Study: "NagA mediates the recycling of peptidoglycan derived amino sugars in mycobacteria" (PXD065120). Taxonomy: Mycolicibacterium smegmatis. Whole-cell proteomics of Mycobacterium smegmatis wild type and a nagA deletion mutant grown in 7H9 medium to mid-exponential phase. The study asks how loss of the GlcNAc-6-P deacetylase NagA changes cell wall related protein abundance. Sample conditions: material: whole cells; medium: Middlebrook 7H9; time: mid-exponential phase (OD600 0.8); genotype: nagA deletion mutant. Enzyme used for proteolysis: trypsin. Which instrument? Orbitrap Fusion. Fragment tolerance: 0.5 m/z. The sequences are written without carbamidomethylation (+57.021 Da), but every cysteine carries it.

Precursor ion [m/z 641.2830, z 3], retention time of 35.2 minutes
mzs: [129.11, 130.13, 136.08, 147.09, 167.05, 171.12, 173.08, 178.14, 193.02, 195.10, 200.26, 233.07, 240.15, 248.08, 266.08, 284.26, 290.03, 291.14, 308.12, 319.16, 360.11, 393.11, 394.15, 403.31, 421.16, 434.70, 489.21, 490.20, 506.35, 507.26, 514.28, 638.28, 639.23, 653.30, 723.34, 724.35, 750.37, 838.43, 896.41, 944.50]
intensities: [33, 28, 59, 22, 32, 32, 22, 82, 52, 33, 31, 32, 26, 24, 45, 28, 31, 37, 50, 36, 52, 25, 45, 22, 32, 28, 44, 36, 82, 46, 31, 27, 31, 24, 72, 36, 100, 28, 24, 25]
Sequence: GAHQLMEESTDAYEQGR 99%
Mods: none; Chemical formula: C78H120N24O31S; Monoisotopic mass: 1920.8272 Da; Mass error: -0.0 ppm; Species: Mycolicibacterium smegmatis; Precursor neutral mass: 1920.827 Da; Order not shown by the fragments: G1-A2, L5-M6, S9-T10, A12-Y13, Q15-R17
Fragment annotation:
| m/z | ion |
|---|---|
| 129.11 | b2 |
| 136.08 | imm(Y) |
| 248.08 | b3-H2O |
| 266.08 | b3 |
| 360.11 | y3 |
| 394.15 | b4 |
| 489.21 | y4 |
| 638.28 | b6 |
| 723.34 | y6 |
| 724.35 | y6 M+1 |
| 838.43 | y7 |
| 896.41 | b8 |